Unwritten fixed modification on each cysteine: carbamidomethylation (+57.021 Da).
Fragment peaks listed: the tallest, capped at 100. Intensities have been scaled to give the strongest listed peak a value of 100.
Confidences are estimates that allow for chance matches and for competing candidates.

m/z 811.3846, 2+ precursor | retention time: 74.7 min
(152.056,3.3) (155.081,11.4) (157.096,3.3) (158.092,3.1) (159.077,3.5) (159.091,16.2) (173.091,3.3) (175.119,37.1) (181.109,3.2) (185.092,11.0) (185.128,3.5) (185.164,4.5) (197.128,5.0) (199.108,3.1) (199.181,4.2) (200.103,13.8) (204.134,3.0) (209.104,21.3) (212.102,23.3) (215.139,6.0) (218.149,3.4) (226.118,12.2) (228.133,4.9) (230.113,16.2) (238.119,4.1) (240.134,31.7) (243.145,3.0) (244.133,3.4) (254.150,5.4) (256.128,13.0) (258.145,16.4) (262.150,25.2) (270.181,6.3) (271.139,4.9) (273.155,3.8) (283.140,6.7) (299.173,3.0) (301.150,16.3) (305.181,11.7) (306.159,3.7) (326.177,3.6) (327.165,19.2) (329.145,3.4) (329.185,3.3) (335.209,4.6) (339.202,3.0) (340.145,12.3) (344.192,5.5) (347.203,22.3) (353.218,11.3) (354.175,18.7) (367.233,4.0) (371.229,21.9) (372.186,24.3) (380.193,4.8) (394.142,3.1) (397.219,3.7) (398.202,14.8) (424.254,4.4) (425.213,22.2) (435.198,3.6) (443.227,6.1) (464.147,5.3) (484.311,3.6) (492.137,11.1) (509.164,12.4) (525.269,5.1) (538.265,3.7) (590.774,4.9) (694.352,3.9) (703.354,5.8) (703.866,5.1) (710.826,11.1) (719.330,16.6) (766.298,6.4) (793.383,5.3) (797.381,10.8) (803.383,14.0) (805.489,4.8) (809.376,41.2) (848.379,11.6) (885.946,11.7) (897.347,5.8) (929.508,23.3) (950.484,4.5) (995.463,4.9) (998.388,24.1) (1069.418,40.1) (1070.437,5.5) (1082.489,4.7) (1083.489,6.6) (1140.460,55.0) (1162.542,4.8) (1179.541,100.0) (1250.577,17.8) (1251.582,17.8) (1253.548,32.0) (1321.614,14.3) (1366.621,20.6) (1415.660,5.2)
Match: ATGAAAPSWPYSDTAR - confident, 99%
Mods: none
Molecular formula: C71H104N20O24
Theoretical neutral mass: 1620.7532 Da
Mass error: +0.9 ppm
Matched intensity: 44%
Protein's organism: Ruegeria pomeroyi
What each peak is: 155.08: b(2)-H2O, 158.09: y(1)-NH3, 159.09: immonium W, 173.09: b(2), 175.12: y(1), 200.10: internal GAA, 212.10: b(3)-H2O, 230.11: b(3), 238.12: internal APS-H2O, 240.13: internal AAP, 256.13: internal APS, 271.14: internal GAAA, 273.16: a(4), 283.14: b(4)-H2O, 301.15: b(4), 327.17: internal AAPS, 344.19: a(5), 347.20: y(3), 354.18: b(5)-H2O, 372.19: b(5), 425.21: b(6)-H2O, 443.23: b(6), 809.38: y(7), 995.46: y(8), 1082.49: y(9), 1179.54: y(10), 1250.58: y(11), 1251.58: y(11) isotope, 1321.61: y(12)

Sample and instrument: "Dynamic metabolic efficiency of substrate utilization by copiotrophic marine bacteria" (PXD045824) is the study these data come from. The study covers Alteromonas macleodii and Ruegeria pomeroyi DSS-3. Sample conditions: strain: DSS-3; material: cells; medium: acetate. Protease: trypsin. Instrument used: Orbitrap Fusion.